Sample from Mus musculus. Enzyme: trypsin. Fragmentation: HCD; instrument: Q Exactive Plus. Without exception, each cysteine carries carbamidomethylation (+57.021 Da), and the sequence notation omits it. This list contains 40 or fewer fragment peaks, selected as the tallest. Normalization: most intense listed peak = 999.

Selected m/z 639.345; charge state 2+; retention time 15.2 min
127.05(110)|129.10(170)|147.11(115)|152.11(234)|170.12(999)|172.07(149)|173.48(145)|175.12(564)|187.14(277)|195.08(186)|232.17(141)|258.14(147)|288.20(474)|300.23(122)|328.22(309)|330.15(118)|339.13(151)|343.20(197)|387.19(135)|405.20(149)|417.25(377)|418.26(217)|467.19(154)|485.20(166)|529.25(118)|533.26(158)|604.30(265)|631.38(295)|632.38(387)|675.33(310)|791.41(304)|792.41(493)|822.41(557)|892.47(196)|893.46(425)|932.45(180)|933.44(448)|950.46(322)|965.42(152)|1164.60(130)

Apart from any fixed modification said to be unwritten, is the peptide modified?
The answer is yes: hydroxyisobutyrylation on K2.

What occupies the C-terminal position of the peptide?
K = lysine.

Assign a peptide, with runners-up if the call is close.
IK(+86.04)QFAAQEEK (prob. 90%)

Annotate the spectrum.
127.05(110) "?"|129.10(170) "y1-H2O"|147.11(115) "y1"|152.11(234) "?"|170.12(999) "?"|172.07(149) "?"|173.48(145) "?"|175.12(564) "?"|187.14(277) "?"|195.08(186) "?"|232.17(141) "?"|258.14(147) "y2-H2O"|288.20(474) "?"|300.23(122) "a2"|328.22(309) "b2"|330.15(118) "?"|339.13(151) "?"|343.20(197) "?"|387.19(135) "y3-H2O"|405.20(149) "y3"|417.25(377) "?"|418.26(217) "?"|467.19(154) "?"|485.20(166) "?"|529.25(118) "?"|533.26(158) "y4"|604.30(265) "y5"|631.38(295) "?"|632.38(387) "?"|675.33(310) "y6"|791.41(304) "?"|792.41(493) "?"|822.41(557) "y7"|892.47(196) "?"|893.46(425) "?"|932.45(180) "y8-H2O"|933.44(448) "y8-NH3"|950.46(322) "y8"|965.42(152) "?"|1164.60(130) "y9"

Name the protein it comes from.
STE20-like serine/threonine-protein kinase (Slk, O54988), residues 1103 to 1112.

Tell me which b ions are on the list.
b2.